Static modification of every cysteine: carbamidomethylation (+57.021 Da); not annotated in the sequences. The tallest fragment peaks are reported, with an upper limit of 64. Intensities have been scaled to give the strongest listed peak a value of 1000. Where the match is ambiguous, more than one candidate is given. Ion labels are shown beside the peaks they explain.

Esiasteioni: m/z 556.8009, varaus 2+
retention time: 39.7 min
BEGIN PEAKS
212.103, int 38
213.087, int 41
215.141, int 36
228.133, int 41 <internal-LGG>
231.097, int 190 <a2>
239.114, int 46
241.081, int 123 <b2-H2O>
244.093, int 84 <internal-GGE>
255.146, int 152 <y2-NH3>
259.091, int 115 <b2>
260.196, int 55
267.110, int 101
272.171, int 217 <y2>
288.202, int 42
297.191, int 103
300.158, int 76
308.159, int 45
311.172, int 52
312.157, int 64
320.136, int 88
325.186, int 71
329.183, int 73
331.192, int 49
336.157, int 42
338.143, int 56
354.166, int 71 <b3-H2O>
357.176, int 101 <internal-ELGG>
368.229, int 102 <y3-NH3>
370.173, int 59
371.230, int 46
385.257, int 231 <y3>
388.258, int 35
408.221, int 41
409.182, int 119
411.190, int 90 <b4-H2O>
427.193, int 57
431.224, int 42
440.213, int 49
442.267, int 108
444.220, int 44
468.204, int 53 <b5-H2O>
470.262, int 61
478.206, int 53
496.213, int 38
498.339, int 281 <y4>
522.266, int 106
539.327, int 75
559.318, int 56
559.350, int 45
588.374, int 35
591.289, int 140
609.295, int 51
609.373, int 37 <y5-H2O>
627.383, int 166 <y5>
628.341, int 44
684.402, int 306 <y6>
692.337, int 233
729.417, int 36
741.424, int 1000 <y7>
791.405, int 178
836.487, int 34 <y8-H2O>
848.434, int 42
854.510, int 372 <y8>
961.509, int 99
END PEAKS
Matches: {"EELGGEIIPR": "near certain"}
Cleavages seen: 7 of 9
Neutral mass: 1111.587 Da
Order not fixed by the main ion series: P9-R10

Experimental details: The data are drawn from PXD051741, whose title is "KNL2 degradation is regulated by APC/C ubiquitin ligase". This sample is of Arabidopsis thaliana origin. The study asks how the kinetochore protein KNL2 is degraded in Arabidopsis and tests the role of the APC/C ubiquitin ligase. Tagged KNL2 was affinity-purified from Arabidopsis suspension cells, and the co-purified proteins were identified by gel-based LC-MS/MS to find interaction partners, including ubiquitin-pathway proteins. Sample details: extract: IgG bead affinity purification, in-gel tryptic digest. The proteins underwent trypsin digestion. The spectra were recorded on maXis.